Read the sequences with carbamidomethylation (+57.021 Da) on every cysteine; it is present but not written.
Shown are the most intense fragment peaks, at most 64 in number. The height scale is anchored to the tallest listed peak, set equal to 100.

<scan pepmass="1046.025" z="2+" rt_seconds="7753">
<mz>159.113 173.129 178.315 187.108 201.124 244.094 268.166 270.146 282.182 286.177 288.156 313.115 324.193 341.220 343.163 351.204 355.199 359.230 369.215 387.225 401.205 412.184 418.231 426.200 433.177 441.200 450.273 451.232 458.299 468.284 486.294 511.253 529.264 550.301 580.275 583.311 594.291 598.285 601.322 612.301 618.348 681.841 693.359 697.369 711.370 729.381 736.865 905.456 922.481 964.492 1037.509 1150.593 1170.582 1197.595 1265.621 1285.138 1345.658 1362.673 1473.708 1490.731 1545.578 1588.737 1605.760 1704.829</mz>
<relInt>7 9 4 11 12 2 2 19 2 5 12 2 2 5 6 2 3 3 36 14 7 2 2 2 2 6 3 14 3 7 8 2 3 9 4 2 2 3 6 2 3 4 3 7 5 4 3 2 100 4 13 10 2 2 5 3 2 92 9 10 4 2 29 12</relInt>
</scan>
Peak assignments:
451.232	y3
550.301	y4
697.369	y5
922.481	y7
1037.509	y8
1150.593	y9
1265.621	y10
1362.673	y11
681.841	y11^2
1490.731	y12
1605.760	y13
1704.829	y14
201.124	b2
288.156	b3
387.225	b4
486.294	b5
601.322	b6
729.381	b7
905.456	y7-NH3
1345.658	y11-NH3
1473.708	y12-NH3
736.865	y12-H2O^2
1588.737	y13-NH3
270.146	b3-H2O
369.215	b4-H2O
468.284	b5-H2O
583.311	b6-H2O
711.370	b7-H2O
173.129	a2
359.230	a4
458.299	a5
159.113	int SV-CO
187.108	int SV
244.094	int DQ
268.166	int SVV-H2O
286.177	int SVV
343.163	int VDQ
401.205	int SVVD
441.200	int PDLD
What it could be: {"SISVVDQPDLDPQFVREF": 0.99}
Monoisotopic mass: 2090.0320 Da
Cleavages seen: 13 of 17
Observed mass: 2090.035 Da
Residues the ladder does not order: S1-I2, P12-Q13, R16-F18

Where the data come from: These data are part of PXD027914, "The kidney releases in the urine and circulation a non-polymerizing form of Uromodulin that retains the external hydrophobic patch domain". The analysed material came from Homo sapiens. Digestion: chymotrypsin. Fragmentation by HCD.